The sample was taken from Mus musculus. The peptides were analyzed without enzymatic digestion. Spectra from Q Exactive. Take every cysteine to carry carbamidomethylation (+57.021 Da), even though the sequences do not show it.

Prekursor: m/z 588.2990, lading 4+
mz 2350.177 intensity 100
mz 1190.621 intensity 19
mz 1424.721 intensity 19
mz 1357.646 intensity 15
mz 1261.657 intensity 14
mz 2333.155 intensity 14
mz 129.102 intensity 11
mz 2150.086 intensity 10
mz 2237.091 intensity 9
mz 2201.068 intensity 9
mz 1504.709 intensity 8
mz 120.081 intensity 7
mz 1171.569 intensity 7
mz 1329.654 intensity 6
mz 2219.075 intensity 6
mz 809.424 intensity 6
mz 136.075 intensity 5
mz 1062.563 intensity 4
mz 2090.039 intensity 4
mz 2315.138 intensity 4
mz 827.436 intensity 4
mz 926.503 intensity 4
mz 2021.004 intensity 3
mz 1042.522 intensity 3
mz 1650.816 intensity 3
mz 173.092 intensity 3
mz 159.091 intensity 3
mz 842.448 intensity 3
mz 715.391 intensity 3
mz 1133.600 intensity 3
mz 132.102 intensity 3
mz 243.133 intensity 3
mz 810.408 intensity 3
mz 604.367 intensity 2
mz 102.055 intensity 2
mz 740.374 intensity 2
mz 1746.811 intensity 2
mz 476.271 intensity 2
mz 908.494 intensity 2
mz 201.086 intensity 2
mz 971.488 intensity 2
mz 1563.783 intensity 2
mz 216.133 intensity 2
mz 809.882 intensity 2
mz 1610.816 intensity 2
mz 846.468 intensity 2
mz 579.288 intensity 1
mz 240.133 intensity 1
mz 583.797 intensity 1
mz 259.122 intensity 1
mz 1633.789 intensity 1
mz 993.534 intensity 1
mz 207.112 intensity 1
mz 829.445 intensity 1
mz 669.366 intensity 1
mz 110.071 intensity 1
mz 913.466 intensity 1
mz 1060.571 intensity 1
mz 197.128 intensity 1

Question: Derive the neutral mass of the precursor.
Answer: Taking the proton mass 1.00728 off the m/z and then multiplying by 4 gives 2349.167 Da.

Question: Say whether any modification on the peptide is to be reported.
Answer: The answer is no.

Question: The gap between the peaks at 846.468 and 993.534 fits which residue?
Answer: Observed difference: 147.066. Matching residue: phenylalanine (F). Residue mass: 147.068.

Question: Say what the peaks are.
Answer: [(132.10, "y1 +L"), (476.27, "y4 +SKE"), (604.37, "y5 +K"), (846.47, "y7 +NQ"), (993.53, "y8 +F"), (2150.09, "y17"), (201.09, "b2 +AE"), (842.45, "b7"), (1042.52, "b9 +AE"), (1171.57, "b10 +E"), (1357.65, "b11 +W"), (1504.71, "b12 +F"), (809.88, "b13²⁺ +N"), (1746.81, "b14 +Q"), (2090.04, "b17 +KSK"), (2219.08, "b18 +E"), (243.13, "y2-H2O"), (715.39, "y6-NH3"), (829.45, "y7-NH3"), (2201.07, "b18-H2O"), (173.09, "a2"), (1329.65, "a11"), (583.80, "p-H2O⁴⁺"), (2350.18, "p"), (102.06, "E immonium"), (120.08, "F immonium"), (159.09, "W immonium")]

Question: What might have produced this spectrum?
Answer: AEKNRKDAEEWFNQKSKEL
ID confidence: very strong, 99%

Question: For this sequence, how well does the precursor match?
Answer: The theoretical m/z is 588.3001, which gives an error of -1.9 ppm.

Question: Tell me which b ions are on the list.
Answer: b2, b7, b9, b10, b11, b12, b13, b14, b17 and b18.